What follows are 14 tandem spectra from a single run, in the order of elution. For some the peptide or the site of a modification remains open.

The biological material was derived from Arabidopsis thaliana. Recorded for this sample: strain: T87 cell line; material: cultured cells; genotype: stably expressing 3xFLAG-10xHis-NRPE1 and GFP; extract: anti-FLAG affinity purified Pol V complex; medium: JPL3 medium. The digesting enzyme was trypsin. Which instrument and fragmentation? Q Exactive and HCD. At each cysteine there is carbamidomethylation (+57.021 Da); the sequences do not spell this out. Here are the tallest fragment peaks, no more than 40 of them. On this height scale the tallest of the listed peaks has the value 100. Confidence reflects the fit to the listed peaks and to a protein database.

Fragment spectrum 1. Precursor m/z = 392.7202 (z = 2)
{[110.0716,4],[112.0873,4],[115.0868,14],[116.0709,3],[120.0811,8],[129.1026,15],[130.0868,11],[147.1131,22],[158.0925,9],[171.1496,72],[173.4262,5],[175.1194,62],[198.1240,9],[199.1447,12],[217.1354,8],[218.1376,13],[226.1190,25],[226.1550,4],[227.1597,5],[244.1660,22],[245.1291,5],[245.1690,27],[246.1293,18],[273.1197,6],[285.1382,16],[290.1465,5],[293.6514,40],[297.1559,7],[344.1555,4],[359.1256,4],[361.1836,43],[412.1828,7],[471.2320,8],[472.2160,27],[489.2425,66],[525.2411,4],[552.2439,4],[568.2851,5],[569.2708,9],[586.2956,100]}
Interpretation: VVPQADR - high, 99%
Calculated monoisotopic mass: 783.4239 Da; Mass error: +2.5 ppm; Bonds covered: 5 of 6; Observed mass: 783.426 Da; Stretches of unproven order: none
Peaks accounted for: {"immonium R-17": 112.09, "y1-17": 158.09, "a2": 171.15, "y1": 175.12, "internal PQ-28": 198.12, "b2": 199.14, "internal PQ": 226.12, "y2-17": 273.12, "y5-17^2+": 285.14, "y2": 290.15, "y5^2+": 293.65, "internal PQA": 297.16, "y3-17": 344.16, "y3": 361.18, "internal PQAD": 412.18, "y4-18": 471.23, "y4-17": 472.22, "y4": 489.24, "y5-18": 568.29, "y5-17": 569.27, "y5": 586.30}

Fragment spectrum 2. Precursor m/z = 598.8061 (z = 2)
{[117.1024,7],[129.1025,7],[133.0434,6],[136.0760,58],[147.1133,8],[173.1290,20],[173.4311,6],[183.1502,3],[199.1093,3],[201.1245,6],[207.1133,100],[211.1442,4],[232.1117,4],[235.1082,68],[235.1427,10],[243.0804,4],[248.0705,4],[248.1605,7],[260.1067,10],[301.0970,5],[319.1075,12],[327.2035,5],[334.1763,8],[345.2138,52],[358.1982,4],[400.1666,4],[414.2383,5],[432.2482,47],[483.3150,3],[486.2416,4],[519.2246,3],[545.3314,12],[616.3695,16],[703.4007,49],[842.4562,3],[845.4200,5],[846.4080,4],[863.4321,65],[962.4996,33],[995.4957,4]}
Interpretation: AYVCSAISPTK - high, 99%
Calculated monoisotopic mass: 1195.5907 Da; Mass error: +5.8 ppm; Bonds covered: 9 of 10; Observed mass: 1195.598 Da; Stretches of unproven order: A1-Y2
Peaks accounted for: {"y1-18": 129.10, "immonium C(cam)": 133.04, "immonium Y": 136.08, "y1": 147.11, "internal IS-28": 173.13, "internal PT": 199.11, "internal IS": 201.12, "a2": 207.11, "internal VC-28": 232.11, "b2": 235.11, "internal CS": 248.07, "y2": 248.16, "internal VC": 260.11, "internal CSA-18": 301.10, "internal CSA": 319.11, "y3-18": 327.20, "b3": 334.18, "y3": 345.21, "y4-18": 414.24, "y4": 432.25, "y5": 545.33, "y6": 616.37, "y7": 703.40, "y8-18": 845.42, "y8-17": 846.41, "y8": 863.43, "y9": 962.50}

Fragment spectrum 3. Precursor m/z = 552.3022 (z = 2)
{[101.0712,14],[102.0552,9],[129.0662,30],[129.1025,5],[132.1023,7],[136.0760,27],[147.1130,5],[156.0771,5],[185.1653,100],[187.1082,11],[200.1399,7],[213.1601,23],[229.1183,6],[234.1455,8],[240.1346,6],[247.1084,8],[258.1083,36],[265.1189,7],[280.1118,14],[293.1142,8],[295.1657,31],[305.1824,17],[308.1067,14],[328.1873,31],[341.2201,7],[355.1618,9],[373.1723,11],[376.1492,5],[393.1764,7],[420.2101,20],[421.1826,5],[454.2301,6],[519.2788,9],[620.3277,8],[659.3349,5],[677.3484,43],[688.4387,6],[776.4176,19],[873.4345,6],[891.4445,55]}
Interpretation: VIDVGTVDASK - high, 99%
Calculated monoisotopic mass: 1102.5870 Da; Mass error: +2.6 ppm; Bonds covered: 9 of 10; Observed mass: 1102.590 Da; Stretches of unproven order: V1-I2
Peaks accounted for: {"y1-18": 129.10, "y1": 147.11, "a2": 185.17, "b2": 213.16, "internal ID": 229.12, "y2": 234.15, "y3": 305.18, "b3": 328.19, "internal DVGT": 373.17, "y4": 420.21, "y5": 519.28, "y6": 620.33, "y7-18": 659.33, "y7": 677.35, "y8": 776.42, "y9-18": 873.43, "y9": 891.44}

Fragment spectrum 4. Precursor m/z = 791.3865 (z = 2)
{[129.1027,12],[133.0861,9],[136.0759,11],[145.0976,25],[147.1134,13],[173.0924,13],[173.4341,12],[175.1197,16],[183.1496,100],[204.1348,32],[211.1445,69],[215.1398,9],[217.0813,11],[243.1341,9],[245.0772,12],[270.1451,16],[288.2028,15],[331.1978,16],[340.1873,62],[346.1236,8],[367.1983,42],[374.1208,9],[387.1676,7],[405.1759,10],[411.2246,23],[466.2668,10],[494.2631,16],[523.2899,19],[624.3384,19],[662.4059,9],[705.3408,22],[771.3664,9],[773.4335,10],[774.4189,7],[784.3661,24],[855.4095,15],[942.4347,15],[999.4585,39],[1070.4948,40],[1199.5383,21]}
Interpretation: TAPLEAGSACTGVYGK - high, 99%
Calculated monoisotopic mass: 1580.7505 Da; Mass error: +5.0 ppm; Bonds covered: 14 of 15; Observed mass: 1580.758 Da; Stretches of unproven order: T1-A2
Peaks accounted for: {"y1-18": 129.10, "immonium Y": 136.08, "a2": 145.10, "y1": 147.11, "b2": 173.09, "internal PL-28": 183.15, "y2": 204.13, "internal PL": 211.14, "internal LE-28": 215.14, "internal LE": 243.13, "b3": 270.15, "internal PLE": 340.19, "y3": 367.20, "internal APLE": 411.22, "y4": 466.27, "b5-18": 494.26, "y5": 523.29, "y6": 624.34, "y14^2+": 705.34, "y7": 784.37, "y8": 855.41, "y9": 942.43, "y10": 999.46, "y11": 1070.49, "y12": 1199.54}

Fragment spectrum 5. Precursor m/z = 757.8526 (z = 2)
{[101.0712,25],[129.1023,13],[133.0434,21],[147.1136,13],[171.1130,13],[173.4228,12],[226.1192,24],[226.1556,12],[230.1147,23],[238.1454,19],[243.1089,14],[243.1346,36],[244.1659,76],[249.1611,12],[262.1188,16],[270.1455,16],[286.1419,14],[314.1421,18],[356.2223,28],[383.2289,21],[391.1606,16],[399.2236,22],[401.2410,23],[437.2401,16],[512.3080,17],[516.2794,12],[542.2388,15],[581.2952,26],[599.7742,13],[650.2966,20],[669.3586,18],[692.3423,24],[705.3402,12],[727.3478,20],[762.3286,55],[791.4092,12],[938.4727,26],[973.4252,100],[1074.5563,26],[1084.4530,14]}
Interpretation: TDCSIFVYGSHTK - fairly high, 90%
Calculated monoisotopic mass: 1513.6871 Da; Mass error: +2.3 ppm; Bonds covered: 4 of 12; Observed mass: 1513.691 Da; Stretches of unproven order: T1-I5, Y8-T12
Peaks accounted for: {"y1-18": 129.10, "immonium C(cam)": 133.04, "y1": 147.11, "y6": 692.34, "y7": 791.41, "y8": 938.47}

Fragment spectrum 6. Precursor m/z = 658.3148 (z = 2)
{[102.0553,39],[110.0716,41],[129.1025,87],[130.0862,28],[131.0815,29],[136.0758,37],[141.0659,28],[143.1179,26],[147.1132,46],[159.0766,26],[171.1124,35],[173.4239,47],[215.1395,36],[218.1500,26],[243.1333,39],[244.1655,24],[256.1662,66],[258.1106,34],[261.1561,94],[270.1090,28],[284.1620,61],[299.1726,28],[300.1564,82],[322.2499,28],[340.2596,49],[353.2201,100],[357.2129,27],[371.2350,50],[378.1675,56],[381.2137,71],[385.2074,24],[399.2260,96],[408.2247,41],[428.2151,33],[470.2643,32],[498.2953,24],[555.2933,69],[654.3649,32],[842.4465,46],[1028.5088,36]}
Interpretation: ANDYSAAVDVYK - low, 60%; else something unlisted - low, 40%
Observed mass: 1314.615 Da
Peaks accounted for: {"y1-18": 129.10, "y1-17": 130.09, "immonium Y": 136.08, "y1": 147.11}

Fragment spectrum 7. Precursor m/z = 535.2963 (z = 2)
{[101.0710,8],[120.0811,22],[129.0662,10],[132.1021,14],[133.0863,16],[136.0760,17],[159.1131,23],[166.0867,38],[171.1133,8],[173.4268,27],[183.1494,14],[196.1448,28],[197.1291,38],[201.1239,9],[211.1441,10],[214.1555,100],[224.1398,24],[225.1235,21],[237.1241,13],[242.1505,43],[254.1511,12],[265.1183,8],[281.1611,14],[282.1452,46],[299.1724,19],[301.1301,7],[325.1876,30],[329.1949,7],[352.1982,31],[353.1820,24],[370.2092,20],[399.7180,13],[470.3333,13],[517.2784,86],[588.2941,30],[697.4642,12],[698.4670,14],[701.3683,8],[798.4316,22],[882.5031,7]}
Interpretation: IGTPICVPGR - fairly high, 90%
Calculated monoisotopic mass: 1068.5750 Da; Mass error: +2.8 ppm; Bonds covered: 4 of 9; Observed mass: 1068.578 Da; Stretches of unproven order: I1-G2, P4-I5, C6-V7, P8-R10
Peaks accounted for: {"b2": 171.11, "b3-18": 254.15, "y3": 329.19, "y7^2+": 399.72, "y5": 588.29, "y7": 798.43}

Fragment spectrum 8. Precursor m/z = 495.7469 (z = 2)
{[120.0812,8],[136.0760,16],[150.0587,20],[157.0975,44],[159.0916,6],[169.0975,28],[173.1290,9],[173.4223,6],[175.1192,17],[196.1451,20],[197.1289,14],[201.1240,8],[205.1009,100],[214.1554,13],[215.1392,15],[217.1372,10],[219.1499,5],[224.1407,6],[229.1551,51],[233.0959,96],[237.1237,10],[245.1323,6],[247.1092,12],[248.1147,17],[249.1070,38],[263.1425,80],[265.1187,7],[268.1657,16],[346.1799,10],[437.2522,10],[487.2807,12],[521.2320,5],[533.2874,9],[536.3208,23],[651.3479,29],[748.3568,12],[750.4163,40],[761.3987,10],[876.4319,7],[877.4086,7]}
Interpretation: LENLCWR - medium, 70%; else LENICWR - very low, 20%
Observed mass: 989.479 Da
Peaks accounted for under the best match: {"immonium W": 159.09, "y1": 175.12, "a2": 215.14, "y3": 521.23, "y5": 748.36, "y6": 877.41}

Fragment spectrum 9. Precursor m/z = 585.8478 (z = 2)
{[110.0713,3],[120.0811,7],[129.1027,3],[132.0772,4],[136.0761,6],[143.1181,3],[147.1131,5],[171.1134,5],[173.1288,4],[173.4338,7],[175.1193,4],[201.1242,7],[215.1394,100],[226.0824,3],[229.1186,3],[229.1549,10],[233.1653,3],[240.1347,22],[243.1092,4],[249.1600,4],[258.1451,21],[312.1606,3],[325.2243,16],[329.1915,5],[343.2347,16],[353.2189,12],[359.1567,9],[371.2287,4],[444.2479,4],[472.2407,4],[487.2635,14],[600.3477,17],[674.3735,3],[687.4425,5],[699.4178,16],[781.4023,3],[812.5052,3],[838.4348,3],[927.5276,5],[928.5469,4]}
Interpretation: NQQLLNTLVK - fairly high, 90%
Calculated monoisotopic mass: 1169.6768 Da; Mass error: +3.6 ppm; Bonds covered: 3 of 9; Observed mass: 1169.681 Da; Stretches of unproven order: N1-Q2, Q3-L4, L5-V9
Peaks accounted for: {"y1-18": 129.10, "y1": 147.11, "b2-17": 226.08, "y2-17": 229.15, "b2": 243.11, "y6": 687.44}

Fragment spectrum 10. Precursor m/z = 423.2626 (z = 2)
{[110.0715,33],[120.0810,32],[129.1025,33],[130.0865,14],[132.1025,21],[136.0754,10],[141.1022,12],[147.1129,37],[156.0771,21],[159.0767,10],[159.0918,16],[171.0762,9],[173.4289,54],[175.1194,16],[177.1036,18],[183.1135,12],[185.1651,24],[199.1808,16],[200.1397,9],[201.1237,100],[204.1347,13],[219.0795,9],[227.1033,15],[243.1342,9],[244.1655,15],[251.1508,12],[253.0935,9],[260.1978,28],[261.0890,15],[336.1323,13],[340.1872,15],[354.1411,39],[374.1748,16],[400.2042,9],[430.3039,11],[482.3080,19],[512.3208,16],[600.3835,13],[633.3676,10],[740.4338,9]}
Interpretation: VIEMLIK - fairly high, 85%; else something unlisted - very low, 15%
Calculated monoisotopic mass: 844.5092 Da; Mass error: +1.7 ppm; Bonds covered: 3 of 6; Observed mass: 844.511 Da; Stretches of unproven order: V1-I2, E3-L5
Peaks accounted for: {"y1-18": 129.10, "y1-17": 130.09, "y1": 147.11, "a2": 185.17, "y2": 260.20, "y5": 633.37}

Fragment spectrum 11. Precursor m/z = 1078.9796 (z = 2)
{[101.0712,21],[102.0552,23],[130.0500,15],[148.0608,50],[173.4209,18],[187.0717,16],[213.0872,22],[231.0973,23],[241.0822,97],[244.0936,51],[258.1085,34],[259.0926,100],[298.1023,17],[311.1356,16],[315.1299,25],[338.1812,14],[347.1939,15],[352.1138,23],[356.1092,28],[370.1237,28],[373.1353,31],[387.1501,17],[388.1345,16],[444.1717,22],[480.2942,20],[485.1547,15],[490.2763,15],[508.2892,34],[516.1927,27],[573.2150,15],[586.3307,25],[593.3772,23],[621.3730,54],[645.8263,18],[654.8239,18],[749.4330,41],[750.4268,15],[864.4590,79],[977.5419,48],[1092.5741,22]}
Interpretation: VALSHLQDIDDTEADQEEE - fairly high, 90%
Calculated monoisotopic mass: 2155.9393 Da; Mass error: +2.5 ppm; Bonds covered: 8 of 18; Observed mass: 2155.945 Da; Stretches of unproven order: V1-H5, D11-T12, E13-E18
Peaks accounted for: {"immonium Q": 101.07, "immonium E": 102.06, "y1-18": 130.05, "y1": 148.06, "internal AD": 187.07, "internal TE-18": 213.09, "internal TE": 231.10, "internal QD": 244.09, "internal QE": 258.11, "y2-18": 259.09, "internal ADQ": 315.13, "internal LSH": 338.18, "internal DQE": 373.14, "internal QEE": 387.15, "y3-18": 388.13, "internal EADQ": 444.17, "a5": 480.29, "b5-18": 490.28, "b5": 508.29, "y4-18": 516.19, "a6": 593.38, "b6": 621.37, "b12-18^2+": 645.83, "b12^2+": 654.82, "b7": 749.43, "b8": 864.46, "b9": 977.54, "b10": 1092.57}

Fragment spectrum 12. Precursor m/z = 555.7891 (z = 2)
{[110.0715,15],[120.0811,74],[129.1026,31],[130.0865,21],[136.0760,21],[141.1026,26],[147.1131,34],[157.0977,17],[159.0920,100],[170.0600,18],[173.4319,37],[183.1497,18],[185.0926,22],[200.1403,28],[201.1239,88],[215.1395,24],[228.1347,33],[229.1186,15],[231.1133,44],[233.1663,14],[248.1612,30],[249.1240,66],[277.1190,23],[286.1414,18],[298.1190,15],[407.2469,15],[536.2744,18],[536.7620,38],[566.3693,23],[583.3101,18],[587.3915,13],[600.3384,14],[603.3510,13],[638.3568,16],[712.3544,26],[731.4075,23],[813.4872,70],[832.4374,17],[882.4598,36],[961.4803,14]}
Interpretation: DLGLEFTSTK - high, 99%
Calculated monoisotopic mass: 1109.5605 Da; Mass error: +2.9 ppm; Bonds covered: 6 of 9; Observed mass: 1109.564 Da; Stretches of unproven order: D1-L2, F6-S8
Peaks accounted for: {"immonium F": 120.08, "y1-18": 129.10, "y1-17": 130.09, "y1": 147.11, "a2": 201.12, "b2": 229.12, "y2": 248.16, "b3": 286.14, "y5": 583.31, "y6": 712.35, "y8": 882.46}

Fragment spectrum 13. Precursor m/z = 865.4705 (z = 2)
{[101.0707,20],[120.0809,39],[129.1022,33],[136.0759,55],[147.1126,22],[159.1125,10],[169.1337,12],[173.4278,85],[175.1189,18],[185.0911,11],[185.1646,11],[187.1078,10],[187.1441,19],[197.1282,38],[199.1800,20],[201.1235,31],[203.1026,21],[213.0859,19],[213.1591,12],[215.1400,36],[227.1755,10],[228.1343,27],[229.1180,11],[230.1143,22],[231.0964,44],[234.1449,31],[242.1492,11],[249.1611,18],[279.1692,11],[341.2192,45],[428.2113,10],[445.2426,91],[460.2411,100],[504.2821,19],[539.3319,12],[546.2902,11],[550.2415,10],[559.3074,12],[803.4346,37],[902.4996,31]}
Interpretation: ITLGNESIVGSLTPSNK - fairly high, 90%
Calculated monoisotopic mass: 1728.9258 Da; Mass error: +0.4 ppm; Bonds covered: 6 of 16; Observed mass: 1728.926 Da; Stretches of unproven order: I1-T2, L3-I8, G10-L12, P14-N16
Peaks accounted for: {"y1-18": 129.10, "y1": 147.11, "a2": 187.14, "b2-18": 197.13, "b2": 215.14, "y4-17": 428.21, "y4": 445.24, "y5": 546.29, "y8": 803.43, "y9": 902.50}

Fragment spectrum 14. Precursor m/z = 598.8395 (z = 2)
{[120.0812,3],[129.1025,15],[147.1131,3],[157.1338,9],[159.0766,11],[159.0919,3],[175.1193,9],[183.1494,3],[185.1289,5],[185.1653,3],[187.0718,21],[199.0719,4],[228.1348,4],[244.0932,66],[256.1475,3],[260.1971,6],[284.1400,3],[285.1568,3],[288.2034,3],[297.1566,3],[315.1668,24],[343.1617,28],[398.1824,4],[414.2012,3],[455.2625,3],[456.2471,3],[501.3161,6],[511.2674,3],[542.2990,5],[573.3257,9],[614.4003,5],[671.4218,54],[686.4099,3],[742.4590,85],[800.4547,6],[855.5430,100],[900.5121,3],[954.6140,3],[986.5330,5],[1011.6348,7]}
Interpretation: LPWNLPTDLK - fairly high, 90%
Calculated monoisotopic mass: 1195.6601 Da; Mass error: +3.6 ppm; Bonds covered: 7 of 9; Observed mass: 1195.664 Da; Stretches of unproven order: P6-D8
Peaks accounted for: {"y1-18": 129.10, "y1": 147.11, "immonium W": 159.09, "a2": 183.15, "y2": 260.20, "b4": 511.27, "y9^2+": 542.30, "y5": 573.33, "y6": 686.41, "y7": 800.45, "y8": 986.53}